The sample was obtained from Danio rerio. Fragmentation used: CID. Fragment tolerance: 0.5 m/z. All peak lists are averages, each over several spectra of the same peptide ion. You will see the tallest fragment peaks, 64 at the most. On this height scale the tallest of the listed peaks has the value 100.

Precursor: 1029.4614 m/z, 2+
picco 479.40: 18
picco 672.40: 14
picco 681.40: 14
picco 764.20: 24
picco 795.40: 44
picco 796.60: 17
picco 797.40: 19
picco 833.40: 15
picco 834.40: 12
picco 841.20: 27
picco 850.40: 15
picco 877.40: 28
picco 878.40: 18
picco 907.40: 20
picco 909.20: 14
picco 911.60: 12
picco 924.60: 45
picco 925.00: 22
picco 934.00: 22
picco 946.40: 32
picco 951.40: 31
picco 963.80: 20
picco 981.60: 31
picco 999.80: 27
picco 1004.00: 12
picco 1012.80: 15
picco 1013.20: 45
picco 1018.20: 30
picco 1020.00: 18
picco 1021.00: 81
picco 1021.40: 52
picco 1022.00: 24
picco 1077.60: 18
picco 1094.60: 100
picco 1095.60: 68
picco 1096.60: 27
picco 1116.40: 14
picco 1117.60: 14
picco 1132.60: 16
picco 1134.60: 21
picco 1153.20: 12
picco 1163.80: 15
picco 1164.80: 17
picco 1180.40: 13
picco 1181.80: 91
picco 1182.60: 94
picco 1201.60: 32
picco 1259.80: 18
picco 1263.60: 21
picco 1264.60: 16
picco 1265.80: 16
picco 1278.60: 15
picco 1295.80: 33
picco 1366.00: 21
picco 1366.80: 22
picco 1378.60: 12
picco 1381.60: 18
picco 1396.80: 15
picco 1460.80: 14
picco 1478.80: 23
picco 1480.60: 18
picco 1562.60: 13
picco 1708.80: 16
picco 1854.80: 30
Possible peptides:
  MDDAMEAISGLENTTFQGK, probability 99%
Chemical formula: C85H136N22O33S2
Calculated monoisotopic mass: 2056.9082 Da
Fragment annotation:
y10	1094.60
y11	1181.80
y10 iso1	1095.60
b10	1021.40
y8	924.60
y7	795.40
b9-H2O	946.40
b17	1854.80
b8	877.40
b7	764.20
b14	1478.80
b11	1134.60
b12	1263.60
y8-NH3	907.40
y4	479.40
b8 iso1	878.40
y10-NH3	1077.60
y7 iso1	796.60
b12 iso1	1264.60
b16-H2O	1708.80
y6	681.40
b11-H2O	1116.40
b15-NH3	1562.60